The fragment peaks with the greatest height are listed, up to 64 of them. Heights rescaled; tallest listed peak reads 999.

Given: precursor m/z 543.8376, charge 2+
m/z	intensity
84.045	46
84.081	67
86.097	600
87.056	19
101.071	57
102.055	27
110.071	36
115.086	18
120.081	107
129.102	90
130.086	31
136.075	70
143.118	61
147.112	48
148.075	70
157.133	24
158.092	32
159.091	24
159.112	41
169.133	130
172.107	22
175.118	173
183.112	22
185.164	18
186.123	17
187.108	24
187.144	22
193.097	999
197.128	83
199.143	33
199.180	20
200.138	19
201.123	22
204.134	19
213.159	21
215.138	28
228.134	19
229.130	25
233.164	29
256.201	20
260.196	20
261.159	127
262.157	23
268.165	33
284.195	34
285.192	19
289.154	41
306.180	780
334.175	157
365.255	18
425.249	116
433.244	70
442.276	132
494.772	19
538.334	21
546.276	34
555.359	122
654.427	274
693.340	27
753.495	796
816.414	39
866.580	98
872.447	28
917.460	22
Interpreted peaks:
| m/z | ion |
|---|---|
| 175.118 | y_1 +R |
| 442.276 | y_4 +PVA |
| 555.359 | y_5 +L |
| 654.427 | y_6 +V |
| 753.495 | y_7 +V |
| 866.580 | y_8 +I |
| 334.175 | b_2 +[Carbamidomethyl]-YI |
| 433.244 | b_3 +V |
| 158.092 | y_1-NH3 |
| 229.130 | y_2-NH3 |
| 425.249 | y_4-NH3 |
| 538.334 | y_5-NH3 |
| 193.097 | a_1 |
| 306.180 | a_2 |
| 169.133 | internal PV-CO |
| 185.164 | internal IV-CO |
| 197.128 | internal PV |
| 199.143 | internal VV |
| 213.159 | internal IV |
| 268.165 | internal PVA |
| 86.097 | immonium L/I |
| 136.075 | immonium Y |
Rank 1: [Carbamidomethyl]-YIVVLPVAR [probable]
Molecular formula: C52H87N13O12; Calculated monoisotopic mass: 1085.6597 Da; Error: +0.9 ppm; Matched intensity: 76%; From protein: Uncharacterized protein (PTTT1_LOCUS5717, A0A8J9SW73); Species: Phaeodactylum tricornutum

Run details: Organism of origin: Phaeodactylum tricornutum. Conditions of this sample: material: cells. enzyme=trypsin. The instrument used was Q Exactive Plus.